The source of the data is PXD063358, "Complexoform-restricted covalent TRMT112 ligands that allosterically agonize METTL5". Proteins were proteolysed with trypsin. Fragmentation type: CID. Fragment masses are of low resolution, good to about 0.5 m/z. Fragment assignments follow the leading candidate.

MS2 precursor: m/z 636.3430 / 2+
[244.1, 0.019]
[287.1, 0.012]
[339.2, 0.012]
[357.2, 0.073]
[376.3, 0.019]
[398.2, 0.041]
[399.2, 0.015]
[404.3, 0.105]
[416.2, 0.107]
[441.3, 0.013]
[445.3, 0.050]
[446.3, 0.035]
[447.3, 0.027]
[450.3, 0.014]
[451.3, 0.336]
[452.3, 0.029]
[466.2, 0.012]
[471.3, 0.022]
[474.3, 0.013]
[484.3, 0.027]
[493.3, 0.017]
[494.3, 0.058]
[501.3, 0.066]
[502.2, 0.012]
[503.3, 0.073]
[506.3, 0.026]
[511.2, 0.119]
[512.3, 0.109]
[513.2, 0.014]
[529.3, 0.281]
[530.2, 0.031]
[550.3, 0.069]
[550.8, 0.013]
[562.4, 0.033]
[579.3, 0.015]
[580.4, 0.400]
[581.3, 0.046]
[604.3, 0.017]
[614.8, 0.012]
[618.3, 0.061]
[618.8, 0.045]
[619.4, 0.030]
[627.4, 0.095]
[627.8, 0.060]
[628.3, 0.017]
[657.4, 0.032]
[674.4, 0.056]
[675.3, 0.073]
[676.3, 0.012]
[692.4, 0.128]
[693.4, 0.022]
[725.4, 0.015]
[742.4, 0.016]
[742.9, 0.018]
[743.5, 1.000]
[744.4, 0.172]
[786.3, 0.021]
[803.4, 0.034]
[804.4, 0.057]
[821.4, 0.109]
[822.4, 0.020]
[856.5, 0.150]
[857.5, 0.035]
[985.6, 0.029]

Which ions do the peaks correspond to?
y1 +K[+304.2071] (451.3); y2 +E (580.4); y3 +Y (743.5); y4 +I (856.5); y5 +E (985.6); b4 (416.2); b5 +I (529.3); b6 +Y (692.4); b7 +E (821.4); y2-H2O (562.4); b4-H2O (398.2); b5-H2O (511.2); b6-H2O (674.4); b6-NH3 (675.3); b7-H2O (803.4); b7-NH3 (804.4); a5 (501.3); prec-H2O^2 (627.4); y1 M+1 (452.3); b5 M+1 (530.2); y2 M+1 (581.3); b6-NH3 M+1 (676.3); b6 M+1 (693.4); y3 M+1 (744.4); b7 M+1 (822.4); y4 M+1 (857.5)

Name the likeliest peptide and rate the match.
TANEIYEK[+304.2071], 0.99

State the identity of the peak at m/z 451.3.
The peak at m/z 451.3 belongs to y1, i.e. the last residue (K), charge 1+.

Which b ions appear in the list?
b4, b5, b6 and b7.

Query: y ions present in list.
y1, y2, y3, y4 and y5.